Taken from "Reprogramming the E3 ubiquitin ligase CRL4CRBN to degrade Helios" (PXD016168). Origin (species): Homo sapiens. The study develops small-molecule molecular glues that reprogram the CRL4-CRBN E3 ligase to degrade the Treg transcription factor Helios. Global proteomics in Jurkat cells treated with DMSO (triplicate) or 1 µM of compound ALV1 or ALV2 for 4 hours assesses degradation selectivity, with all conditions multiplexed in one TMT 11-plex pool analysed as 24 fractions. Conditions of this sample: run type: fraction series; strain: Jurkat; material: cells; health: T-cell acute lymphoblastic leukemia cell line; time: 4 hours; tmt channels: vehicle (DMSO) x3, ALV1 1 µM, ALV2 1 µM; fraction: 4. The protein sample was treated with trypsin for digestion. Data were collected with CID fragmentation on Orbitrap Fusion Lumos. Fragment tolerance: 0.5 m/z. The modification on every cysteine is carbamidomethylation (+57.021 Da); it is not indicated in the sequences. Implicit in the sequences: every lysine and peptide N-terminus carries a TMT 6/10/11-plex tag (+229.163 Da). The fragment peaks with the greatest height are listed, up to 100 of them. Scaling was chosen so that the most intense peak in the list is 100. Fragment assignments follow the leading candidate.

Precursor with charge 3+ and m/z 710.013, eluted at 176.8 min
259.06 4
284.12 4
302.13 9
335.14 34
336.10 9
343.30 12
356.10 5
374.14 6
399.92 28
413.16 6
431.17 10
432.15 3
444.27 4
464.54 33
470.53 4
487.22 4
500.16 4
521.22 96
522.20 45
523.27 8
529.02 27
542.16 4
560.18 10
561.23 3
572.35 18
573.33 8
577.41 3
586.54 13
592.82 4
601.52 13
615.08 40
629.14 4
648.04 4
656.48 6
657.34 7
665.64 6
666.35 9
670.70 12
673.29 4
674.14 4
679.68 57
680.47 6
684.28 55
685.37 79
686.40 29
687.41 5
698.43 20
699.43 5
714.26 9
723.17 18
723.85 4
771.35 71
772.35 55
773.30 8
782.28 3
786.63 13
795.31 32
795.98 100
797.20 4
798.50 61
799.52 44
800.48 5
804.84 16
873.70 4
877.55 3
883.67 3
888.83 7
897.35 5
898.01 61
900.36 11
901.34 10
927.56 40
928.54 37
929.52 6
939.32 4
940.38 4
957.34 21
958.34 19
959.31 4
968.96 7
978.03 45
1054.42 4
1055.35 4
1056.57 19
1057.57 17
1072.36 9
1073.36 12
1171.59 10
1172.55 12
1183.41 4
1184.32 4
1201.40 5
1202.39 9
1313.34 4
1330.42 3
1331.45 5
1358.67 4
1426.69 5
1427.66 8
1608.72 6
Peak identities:
335.14: y2 +CR
521.22: y3 +W
684.28: y4 +Y
771.35: y5 +S
900.36: y6 +E
957.34: y7 +G
1072.36: y8 +D
1201.40: y9 +E
601.52: y9++
1330.42: y10 +E
665.64: y10++
343.30: b1 +I
444.27: b2 +T
572.35: b3 +Q
685.37: b4 +L
798.50: b5 +L
399.92: b5++
927.56: b6 +E
1056.57: b7 +E
529.02: b7++
1171.59: b8 +D
586.54: b8++
615.08: b9++ +G
679.68: b10++ +E
723.17: b11++ +S
804.84: b12++ +Y
897.35: b13++ +W
939.32: y7-H2O
1054.42: y8-H2O
1055.35: y8-NH3
1183.41: y9-H2O
577.41: b8-H2O++
1427.66: b11-NH3
795.31: b12-H2O++
522.20: y3 13C
573.33: b3 13C
686.40: b4 13C
Interpretation: ITQLLEEDGESYWCR [99%]
Molecular formula: C90[13C]4H143N22[15N]O31S; Calculated monoisotopic mass: 2127.0146 Da; Bonds covered: 13 of 14; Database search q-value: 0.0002; Protein: Embigin (EMB, Q6PCB8); Position in protein: 224-238; Protein's organism: Homo sapiens; Residues the ladder does not order: C14-R15